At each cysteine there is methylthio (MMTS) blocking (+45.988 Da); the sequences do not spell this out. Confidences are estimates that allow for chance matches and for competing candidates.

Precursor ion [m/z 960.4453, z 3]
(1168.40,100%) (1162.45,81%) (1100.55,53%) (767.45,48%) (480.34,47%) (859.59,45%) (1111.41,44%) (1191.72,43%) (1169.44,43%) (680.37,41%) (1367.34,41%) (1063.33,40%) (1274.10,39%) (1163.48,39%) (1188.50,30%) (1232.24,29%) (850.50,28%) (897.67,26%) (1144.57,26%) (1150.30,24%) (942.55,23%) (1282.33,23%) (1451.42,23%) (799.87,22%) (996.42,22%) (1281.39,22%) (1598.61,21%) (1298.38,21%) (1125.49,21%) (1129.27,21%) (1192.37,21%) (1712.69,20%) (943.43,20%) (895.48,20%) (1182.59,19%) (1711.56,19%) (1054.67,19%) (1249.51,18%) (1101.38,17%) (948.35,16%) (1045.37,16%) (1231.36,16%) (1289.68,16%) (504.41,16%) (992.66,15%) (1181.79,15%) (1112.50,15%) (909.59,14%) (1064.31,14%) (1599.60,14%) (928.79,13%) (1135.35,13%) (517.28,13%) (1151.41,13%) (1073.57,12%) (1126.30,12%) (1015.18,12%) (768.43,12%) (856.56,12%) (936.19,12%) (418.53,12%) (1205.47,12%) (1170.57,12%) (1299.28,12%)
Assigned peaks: {"y(4)": 480.34, "y(6) +SI": 680.37, "y(7) +S": 767.45, "y(8) +Q": 895.48, "y(9) +T": 996.42, "y(10) +D": 1111.41, "y(11) +G": 1168.40, "y(12) +I": 1281.39, "y(16)^2+": 859.59, "y(20)^2+": 1073.57, "y(22)^2+ +TE": 1188.50, "y(24)^2+ +GY": 1298.38, "b(10)": 1063.33, "b(11) +V": 1162.45, "b(12) +S": 1249.51, "b(14) +SD": 1451.42, "b(15) +F": 1598.61, "b(15)^2+": 799.87, "b(16) +I": 1711.56, "b(16)^2+": 856.56, "b(18)^2+ +GD": 942.55, "b(21)^2+ +TQS": 1100.55, "b(24)^2+ +SIF": 1274.10, "b(26)^2+ +DA": 1367.34, "y(16)-18^2+": 850.50, "y(24)-18^2+": 1289.68, "b(10)-18": 1045.37, "b(23)-18^2+": 1191.72, "y(7) isotope": 768.43, "b(10) isotope": 1064.31, "y(10) isotope": 1112.50, "b(11) isotope": 1163.48, "y(11) isotope": 1169.44, "b(15) isotope": 1599.60, "b(16) isotope": 1712.69}
Possible identities: {"GILGYTEDDVVSSDFIGDTQSSIFDAK": 0.90}
Modifications: none
Chemical formula: C126H191N29O48
Theoretical neutral mass: 2878.3396 Da
Share of listed intensity explained: 69%
Cleavages seen: 17 of 26
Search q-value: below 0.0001
Organism: Bemisia tabaci

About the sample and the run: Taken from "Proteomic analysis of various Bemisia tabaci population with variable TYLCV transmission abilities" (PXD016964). Taxon: Bemisia tabaci. Conditions of this sample: material: whole adult insects; medium: cotton seedlings. Protease: trypsin. Instrument = LTQ Orbitrap Velos. Expect fragment mass errors of up to 0.5 m/z.